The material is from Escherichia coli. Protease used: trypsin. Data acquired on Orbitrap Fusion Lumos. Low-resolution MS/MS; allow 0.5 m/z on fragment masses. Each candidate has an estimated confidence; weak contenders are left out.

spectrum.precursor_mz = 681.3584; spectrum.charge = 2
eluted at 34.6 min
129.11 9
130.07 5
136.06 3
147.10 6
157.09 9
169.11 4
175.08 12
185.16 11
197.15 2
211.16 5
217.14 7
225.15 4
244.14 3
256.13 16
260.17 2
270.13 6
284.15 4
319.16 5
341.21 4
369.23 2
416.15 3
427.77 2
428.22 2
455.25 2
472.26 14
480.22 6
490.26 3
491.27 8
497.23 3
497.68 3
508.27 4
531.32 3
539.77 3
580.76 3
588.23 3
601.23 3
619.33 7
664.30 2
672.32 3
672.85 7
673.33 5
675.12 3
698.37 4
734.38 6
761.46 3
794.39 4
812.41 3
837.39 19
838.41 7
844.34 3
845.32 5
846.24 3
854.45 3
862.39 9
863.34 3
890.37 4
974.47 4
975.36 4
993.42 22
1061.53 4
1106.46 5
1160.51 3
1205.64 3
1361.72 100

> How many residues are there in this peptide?
It has 13 residues.

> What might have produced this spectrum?
VGVIMQDKGDTAK, very strong

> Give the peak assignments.
129.11  a2 or y1-H2O
147.10  y1
157.09  b2
256.13  b3
319.16  y3
341.21  a4
369.23  b4
416.15  y4-H2O
472.26  a5
491.27  y5
497.23  y9²⁺
601.23  y6-H2O
619.33  y6
672.32  p-H2O²⁺
734.38  y7
844.34  y8-H2O
845.32  y8-NH3
846.24  y8-NH3+i
854.45  b8-NH3
862.39  y8
863.34  y8+i
975.36  y9-H2O
993.42  y9
1106.46  y10
1205.64  y11

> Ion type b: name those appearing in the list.
b2, b3 and b4.

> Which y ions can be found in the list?
y1, y3, y5, y6, y7, y8, y9, y10 and y11.